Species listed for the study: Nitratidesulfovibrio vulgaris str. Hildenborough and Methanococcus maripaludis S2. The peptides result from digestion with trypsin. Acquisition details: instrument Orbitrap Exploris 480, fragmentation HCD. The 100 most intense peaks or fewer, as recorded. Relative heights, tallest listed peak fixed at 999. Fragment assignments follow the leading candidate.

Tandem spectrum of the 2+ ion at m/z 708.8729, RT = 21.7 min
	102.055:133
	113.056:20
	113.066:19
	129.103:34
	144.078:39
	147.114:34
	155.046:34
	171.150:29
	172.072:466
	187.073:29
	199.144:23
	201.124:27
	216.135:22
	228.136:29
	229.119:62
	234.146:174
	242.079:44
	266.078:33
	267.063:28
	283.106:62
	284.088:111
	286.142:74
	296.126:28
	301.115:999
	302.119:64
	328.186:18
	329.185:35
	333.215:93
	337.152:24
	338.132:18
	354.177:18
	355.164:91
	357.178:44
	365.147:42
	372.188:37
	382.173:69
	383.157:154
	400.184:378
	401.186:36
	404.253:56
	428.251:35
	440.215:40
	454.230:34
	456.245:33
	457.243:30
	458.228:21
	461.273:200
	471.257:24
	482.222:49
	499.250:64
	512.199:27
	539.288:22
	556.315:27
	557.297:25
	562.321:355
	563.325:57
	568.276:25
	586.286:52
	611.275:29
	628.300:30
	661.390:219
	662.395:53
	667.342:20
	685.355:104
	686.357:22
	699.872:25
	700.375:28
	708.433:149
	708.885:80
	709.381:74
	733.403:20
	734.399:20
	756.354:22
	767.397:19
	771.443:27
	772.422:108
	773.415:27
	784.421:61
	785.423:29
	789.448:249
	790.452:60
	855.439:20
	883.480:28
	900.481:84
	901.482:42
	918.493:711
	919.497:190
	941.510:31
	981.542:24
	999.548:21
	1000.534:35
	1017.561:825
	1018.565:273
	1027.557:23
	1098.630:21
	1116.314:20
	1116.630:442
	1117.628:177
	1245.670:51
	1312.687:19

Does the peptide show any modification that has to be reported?
Nope.

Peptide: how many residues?
The peptide is 14 residues long.

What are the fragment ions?
147.114 (y1) | 234.146 (y2) | 333.215 (y3) | 404.253 (y4) | 461.273 (y5) | 562.321 (y6) | 661.390 (y7) | 789.448 (y8) | 918.493 (y9) | 1017.561 (y10) | 1116.630 (y11) | 1245.670 (y12) | 172.072 (b2) | 301.115 (b3) | 400.184 (b4) | 499.250 (b5) | 628.300 (b6) | 756.354 (b7) | 129.103 (y1-H2O) | 216.135 (y2-H2O) | 771.443 (y8-H2O) | 772.422 (y8-NH3) | 900.481 (y9-H2O) | 999.548 (y10-H2O) | 1000.534 (y10-NH3) | 155.046 (b2-NH3) | 283.106 (b3-H2O) | 284.088 (b3-NH3) | 382.173 (b4-H2O) | 383.157 (b4-NH3) | 482.222 (b5-NH3) | 611.275 (b6-NH3) | 144.078 (a2) | 372.188 (a4) | 471.257 (a5) | 699.872 (precursor-H2O++) | 171.150 (internal VV-CO) | 187.073 (internal GE) | 199.144 (internal VV) | 201.124 (internal VT) | 228.136 (internal QV) | 229.119 (internal EV) | 286.142 (internal GEV) | 328.186 (internal EVV) | 329.185 (internal QVT) | 357.178 (internal VEQ) | 456.245 (internal VVEQ) | 458.228 (internal EQVT) | 102.055 (immonium E) | 302.119 (b3 13C) | 401.186 (b4 13C) | 563.325 (y6 13C) | 662.395 (y7 13C) | 700.375 (precursor-H2O++ 13C) | 790.452 (y8 13C) | 901.482 (y9-H2O 13C) | 919.497 (y9 13C) | 1018.565 (y10 13C) | 1117.628 (y11 13C)

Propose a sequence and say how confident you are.
- NGEVVEQVTGAVSK	99%

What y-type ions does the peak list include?
y1, y2, y3, y4, y5, y6, y7, y8, y9, y10, y11 and y12.

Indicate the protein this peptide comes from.
Thioredoxin (trx, Q72B01, Nitratidesulfovibrio vulgaris), residues 81 to 94.

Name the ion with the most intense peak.
The peak at m/z 301.115 belongs to b3, i.e. the first 3 residues (NGE), charge 1+.

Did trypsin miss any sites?
No site was missed.